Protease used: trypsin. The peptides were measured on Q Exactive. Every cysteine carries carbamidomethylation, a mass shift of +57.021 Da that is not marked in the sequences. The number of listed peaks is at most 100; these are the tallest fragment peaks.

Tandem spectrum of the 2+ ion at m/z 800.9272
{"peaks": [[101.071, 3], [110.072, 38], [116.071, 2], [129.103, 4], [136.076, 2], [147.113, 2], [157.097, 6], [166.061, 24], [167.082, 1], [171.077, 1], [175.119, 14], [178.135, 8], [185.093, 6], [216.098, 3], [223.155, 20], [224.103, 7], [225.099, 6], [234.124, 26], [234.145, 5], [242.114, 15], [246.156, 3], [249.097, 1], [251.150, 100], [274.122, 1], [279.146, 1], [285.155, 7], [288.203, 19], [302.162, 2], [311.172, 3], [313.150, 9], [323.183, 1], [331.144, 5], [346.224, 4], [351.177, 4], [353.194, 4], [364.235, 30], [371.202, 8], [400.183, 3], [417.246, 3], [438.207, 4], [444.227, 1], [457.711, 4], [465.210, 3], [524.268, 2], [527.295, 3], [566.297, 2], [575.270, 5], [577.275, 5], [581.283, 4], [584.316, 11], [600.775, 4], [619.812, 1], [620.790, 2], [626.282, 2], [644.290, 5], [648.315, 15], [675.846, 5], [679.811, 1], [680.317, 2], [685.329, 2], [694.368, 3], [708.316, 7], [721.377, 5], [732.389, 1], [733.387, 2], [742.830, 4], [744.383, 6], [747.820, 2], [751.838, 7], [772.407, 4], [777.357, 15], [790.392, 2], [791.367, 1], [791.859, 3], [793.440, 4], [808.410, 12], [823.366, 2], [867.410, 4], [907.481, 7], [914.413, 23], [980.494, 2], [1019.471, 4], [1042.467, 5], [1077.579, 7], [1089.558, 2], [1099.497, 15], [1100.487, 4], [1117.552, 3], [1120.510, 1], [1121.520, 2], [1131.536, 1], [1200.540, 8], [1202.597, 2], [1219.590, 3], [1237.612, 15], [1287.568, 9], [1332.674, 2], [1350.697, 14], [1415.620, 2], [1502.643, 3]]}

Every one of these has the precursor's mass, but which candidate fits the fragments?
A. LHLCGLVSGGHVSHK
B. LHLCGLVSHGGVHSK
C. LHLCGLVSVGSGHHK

LHLCGLVSHGGVHSK, labeled B.

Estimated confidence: 99%
Peak identities:
110.072: imm. H
129.103: y(1)-H2O
147.113: y(1)
157.097: internal-GV
223.155: a(2)
225.099: internal-SH
234.145: y(2)
251.150: b(2)
274.122: internal-LC
331.144: internal-LCG
346.224: b(3)-H2O
351.177: internal-HGGV
353.194: y(3)-H2O
364.235: b(3)
371.202: y(3)
444.227: internal-LCGL
524.268: b(4)
527.295: y(5)
566.297: b(11) 2+
581.283: b(5)
584.316: y(6)
675.846: y(13) 2+
694.368: b(6)
721.377: y(7)
744.383: y(14) 2+
790.392: y(8)-H2O
793.440: b(7)
808.410: y(8)
907.481: y(9)
1077.579: y(11)
1219.590: y(12)-H2O
1237.612: y(12)
1332.674: y(13)-H2O
1350.697: y(13)